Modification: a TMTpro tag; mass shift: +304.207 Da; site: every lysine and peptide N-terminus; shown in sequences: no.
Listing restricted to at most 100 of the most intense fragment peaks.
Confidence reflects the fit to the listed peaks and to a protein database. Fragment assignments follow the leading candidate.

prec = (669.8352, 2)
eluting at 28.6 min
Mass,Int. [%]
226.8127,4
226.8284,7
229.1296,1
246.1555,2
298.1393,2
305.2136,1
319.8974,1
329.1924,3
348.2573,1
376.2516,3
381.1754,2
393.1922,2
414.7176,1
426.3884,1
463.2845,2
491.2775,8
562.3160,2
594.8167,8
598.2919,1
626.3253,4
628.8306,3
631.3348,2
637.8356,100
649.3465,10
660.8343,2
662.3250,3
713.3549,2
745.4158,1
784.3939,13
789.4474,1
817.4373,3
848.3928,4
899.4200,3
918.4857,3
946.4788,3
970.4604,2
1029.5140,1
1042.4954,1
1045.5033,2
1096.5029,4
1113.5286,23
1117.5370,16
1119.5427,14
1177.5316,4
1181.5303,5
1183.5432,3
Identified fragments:
246.16 → y2
393.19 → y3
848.39 → y8
376.25 → b1
491.28 → b2
562.32 → b3
649.35 → b4
817.44 → b6
946.48 → b7
229.13 → y2-NH3
329.19 → y3-CH4SO
626.33 → y6-CH4SO
713.35 → y7-CH4SO
784.39 → y8-CH4SO
899.42 → y9-CH4SO
631.33 → b4-H2O
1029.51 → b8-CH4SO
348.26 → a1
463.28 → a2
789.45 → a6
918.49 → a7
637.84 → p-CH4SO++
660.83 → p-H2O++
305.21 → cleaved tag
Peptide: ADASPAEM(ox)AR
Confidence in the match: 0.99
Elemental formula: C48[13C]7H92N14[15N]2O20S
Calculated mass: 1337.6570 Da
Precursor mass error: -0.9 ppm
Bonds covered: 7 of 9
Protein match: Lipoprotein (Bd1205, Q6MNN9)
Position in protein: 48-57
Residues the ladder does not order: P5-A6, A9-R10

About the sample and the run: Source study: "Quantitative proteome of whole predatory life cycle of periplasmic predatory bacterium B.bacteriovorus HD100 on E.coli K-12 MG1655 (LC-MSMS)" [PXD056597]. Material from Bdellovibrio bacteriovorus HD100 was analysed. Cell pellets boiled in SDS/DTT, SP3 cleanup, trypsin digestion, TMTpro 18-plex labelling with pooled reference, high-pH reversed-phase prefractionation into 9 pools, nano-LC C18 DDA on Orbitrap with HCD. The sample: strain: HD100 and K-12 MG1655; material: cell pellet; genotype: wild type; medium: Ca/HEPES buffer. For digestion, trypsin was used. Acquired on Orbitrap Fusion Lumos.